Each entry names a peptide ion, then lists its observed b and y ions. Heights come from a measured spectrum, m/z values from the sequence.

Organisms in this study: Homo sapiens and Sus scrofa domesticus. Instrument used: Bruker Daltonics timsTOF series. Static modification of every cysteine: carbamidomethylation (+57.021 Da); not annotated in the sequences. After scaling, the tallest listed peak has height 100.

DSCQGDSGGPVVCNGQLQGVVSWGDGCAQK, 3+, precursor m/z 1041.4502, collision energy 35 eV
346.208	66	y3
363.097	100	b3
491.155	90	b4
548.177	36	b5
563.261	57	y5
632.293	72	y12(2+)
678.288	35	y6
696.322	60	y13(2+)
735.309	26	y7
750.236	59	b7
845.404	24	y16(2+)
864.279	73	b9
902.426	75	y17(2+)
921.388	59	y8
982.441	87	y18(2+)
1008.420	80	y9
1031.975	61	y19(2+)
1060.400	42	b11
1081.510	76	y20(2+)
1107.489	71	y10
1130.036	59	y21(2+)
1158.547	52	y22(2+)
1159.468	55	b12
1263.579	36	y12
1490.563	47	b15

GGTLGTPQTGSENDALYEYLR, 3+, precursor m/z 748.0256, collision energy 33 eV
288.203	17	y2
372.190	31	y5(2+)
386.203	26	b5
428.732	25	y6(2+)
451.266	14	y3
487.251	49	b6
580.309	38	y4
712.362	17	b8
743.372	100	y5
856.456	6	y6
878.413	71	y15(2+)
927.493	3	y7
928.937	29	y16(2+)
957.447	32	y17(2+)
1042.520	19	y8
1086.506	7	b12
1156.563	11	y9
1285.606	18	y10
1372.638	21	y11
1386.613	23	b15

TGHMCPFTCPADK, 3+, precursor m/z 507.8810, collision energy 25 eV
296.135	40	b3
342.633	27	b6(2+)
346.158	4	y6(2+)
419.692	4	y7(2+)
427.176	39	b4
430.230	25	y4
466.691	100	b8(2+)
468.218	28	y8(2+)
587.206	36	b5
590.260	24	y5
684.259	10	b6
688.265	29	b12(2+)
691.308	59	y6
831.328	10	b7
838.376	17	y7
932.375	16	b8

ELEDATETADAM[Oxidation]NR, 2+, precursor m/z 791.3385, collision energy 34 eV
372.177	59	b3
436.197	55	y3
487.203	73	b4
507.234	100	y4
558.241	95	b5
622.261	69	y5
659.288	57	b6
693.298	89	y6
788.331	64	b7
794.346	69	y7
889.379	15	b8
923.389	67	y8
1024.436	75	y9
1210.500	33	y11
1293.515	48	b12
1339.543	87	y12

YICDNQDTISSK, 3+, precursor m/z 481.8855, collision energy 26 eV
234.145	16	y2
277.155	51	b2
321.177	91	y3
434.261	70	y4
437.185	49	b3
535.309	100	y5
552.212	16	b4
584.251	29	y10(2+)
650.336	32	y6
666.255	23	b5
778.394	13	y7
794.314	21	b6

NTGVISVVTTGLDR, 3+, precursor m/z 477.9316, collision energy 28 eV
273.119	31	b3
281.153	53	y5(2+)
372.188	36	b4
403.230	52	y3
460.251	78	y4
485.272	48	b5
561.299	100	y5
572.304	29	b6
662.347	78	y6
671.372	15	b7
761.415	26	y7
770.441	15	b8
860.484	26	y8
947.516	23	y9
1060.600	15	y10

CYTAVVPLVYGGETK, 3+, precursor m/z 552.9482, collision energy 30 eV
248.160	58	y2
324.101	25	b2
425.149	100	b3
434.225	61	y4
482.261	46	y9(2+)
491.246	44	y5
496.186	46	b4
595.254	27	b5
654.309	68	y6
694.323	36	b6
753.378	44	y7
866.462	22	y8
963.515	21	y9
1003.528	29	b9
1062.583	35	y10
1333.736	6	y13

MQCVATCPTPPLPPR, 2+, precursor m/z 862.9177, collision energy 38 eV
260.106	100	b2
272.172	44	y2
369.224	93	y3
420.137	72	b3
519.205	77	b4
579.361	41	y5
590.242	59	b5
676.414	70	y6
691.290	66	b6
777.462	18	y7
851.321	58	b7
874.515	44	y8
1034.545	54	y9
1135.593	69	y10
1206.630	64	y11
1305.698	31	y12
1356.611	42	b12

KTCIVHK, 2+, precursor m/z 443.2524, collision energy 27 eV
284.172	41	y2
383.240	32	y3
496.324	43	y4
503.265	100	b4
602.333	42	b5
656.355	31	y5
739.392	38	b6
757.403	72	y6

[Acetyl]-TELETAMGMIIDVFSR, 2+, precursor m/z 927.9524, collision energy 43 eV
262.151	41	y2
273.108	52	b2
386.192	85	b3
409.219	38	y3
508.288	15	y4
515.235	42	b4
616.282	34	b5
623.315	64	y5
687.320	44	b6
736.399	62	y6
818.360	40	b7
849.483	45	y7
875.382	54	b8
980.523	34	y8
1006.422	46	b9
1037.545	100	y9
1119.506	30	b10
1168.585	40	y10
1232.590	30	b11
1239.622	44	y11
1340.670	47	y12